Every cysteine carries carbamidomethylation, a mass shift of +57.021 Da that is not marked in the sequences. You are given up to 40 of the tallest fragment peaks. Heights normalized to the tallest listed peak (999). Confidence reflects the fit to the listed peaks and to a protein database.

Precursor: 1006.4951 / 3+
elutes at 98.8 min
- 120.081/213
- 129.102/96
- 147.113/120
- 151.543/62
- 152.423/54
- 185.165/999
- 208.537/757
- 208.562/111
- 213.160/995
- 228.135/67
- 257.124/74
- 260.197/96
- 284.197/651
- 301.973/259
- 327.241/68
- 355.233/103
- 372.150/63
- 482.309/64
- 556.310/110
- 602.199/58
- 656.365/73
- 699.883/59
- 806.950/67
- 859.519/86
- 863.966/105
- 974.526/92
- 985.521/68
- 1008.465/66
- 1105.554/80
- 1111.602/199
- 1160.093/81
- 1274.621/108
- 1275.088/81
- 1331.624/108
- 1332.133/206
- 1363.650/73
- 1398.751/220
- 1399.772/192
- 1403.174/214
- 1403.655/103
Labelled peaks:
a2+	185.165
b2+	213.160
b3+	284.197
y13+	1398.751
y26++	1403.174
y24++	1332.133
y10+	1111.602
y1+	147.113
y10++	556.310
y23++	1274.621
y16++	863.966
b4+	355.233
y2+	260.197
y1-H2O+	129.102
y8+	859.519
y12++	656.365
a4+	327.241
y15++	806.950
int LN	228.135
y13++	699.883
First choice: IVAAN(deam)DDDSM(ox)ELNTISSIHDSTLGQLLK (doubtful) or IVAANDDDSM(ox)ELN(deam)TISSIHDSTLGQLLK (doubtful) or IVAANDDDSM(ox)ELNTISSIHDSTLGQLLK selected as M+1 (doubtful)

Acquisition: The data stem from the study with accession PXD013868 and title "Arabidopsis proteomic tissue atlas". Species sampled: Arabidopsis thaliana. The peptides come from proteins digested with trypsin. Fragmentation: HCD; instrument: Q Exactive HF.